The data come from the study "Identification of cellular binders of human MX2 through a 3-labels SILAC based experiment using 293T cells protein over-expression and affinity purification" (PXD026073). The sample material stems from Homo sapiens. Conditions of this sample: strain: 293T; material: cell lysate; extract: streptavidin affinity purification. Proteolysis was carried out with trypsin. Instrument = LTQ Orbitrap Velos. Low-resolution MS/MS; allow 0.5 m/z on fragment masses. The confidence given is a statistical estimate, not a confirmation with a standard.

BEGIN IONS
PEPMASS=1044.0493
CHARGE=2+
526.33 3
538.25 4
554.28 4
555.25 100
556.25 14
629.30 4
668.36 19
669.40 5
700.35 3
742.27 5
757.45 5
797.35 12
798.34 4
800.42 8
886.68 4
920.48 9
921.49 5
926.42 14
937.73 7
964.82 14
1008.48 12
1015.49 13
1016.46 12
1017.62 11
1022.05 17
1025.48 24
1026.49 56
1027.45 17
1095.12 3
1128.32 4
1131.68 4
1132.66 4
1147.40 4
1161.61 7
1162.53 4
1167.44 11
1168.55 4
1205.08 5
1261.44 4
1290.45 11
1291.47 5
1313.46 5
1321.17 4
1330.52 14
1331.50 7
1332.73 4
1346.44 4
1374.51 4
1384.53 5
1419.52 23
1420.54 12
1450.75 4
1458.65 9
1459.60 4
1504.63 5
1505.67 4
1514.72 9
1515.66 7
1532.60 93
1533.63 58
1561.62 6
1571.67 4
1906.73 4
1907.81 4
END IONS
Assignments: [(555.25, "y4"), (668.36, "y5 +I"), (797.35, "y6 +E"), (926.42, "y7 +E"), (1167.44, "y9 +IQ"), (1330.52, "y10 +Y"), (1458.65, "y11 +Q"), (1571.67, "y12 +L"), (964.82, "y15^2 +PFL"), (1008.48, "y16^2 +S"), (629.30, "b6"), (757.45, "b7 +Q"), (920.48, "b8 +Y"), (1161.61, "b10 +IQ"), (1290.45, "b11 +E"), (1419.52, "b12 +E"), (1532.60, "b13 +I"), (1906.73, "b16 +PNY"), (538.25, "y4-NH3"), (1313.46, "y10-NH3"), (1015.49, "b9-H2O"), (1514.72, "b13-H2O"), (1504.63, "a13"), (556.25, "y4 13C"), (669.40, "y5 13C"), (798.34, "y6 13C"), (921.49, "b8 13C"), (1162.53, "b10 13C"), (1168.55, "y9 13C"), (1291.47, "b11 13C"), (1331.50, "y10 13C"), (1420.54, "b12 13C"), (1459.60, "y11 13C"), (1533.63, "b13 13C"), (1907.81, "b16 13C")]
Proposed peptides:
1) ASPFLLQYIQEEIPNYR(+6.02), secure, 99%
PTMs: a heavy SILAC label on R17; Elemental formula: C91[13C]6H145N23O28; Precursor mass error: +0.5 ppm; Bond coverage: 11 of 16; Species: Homo sapiens; Residues the ladder does not order: P3-L5, I9-Q10, P14-Y16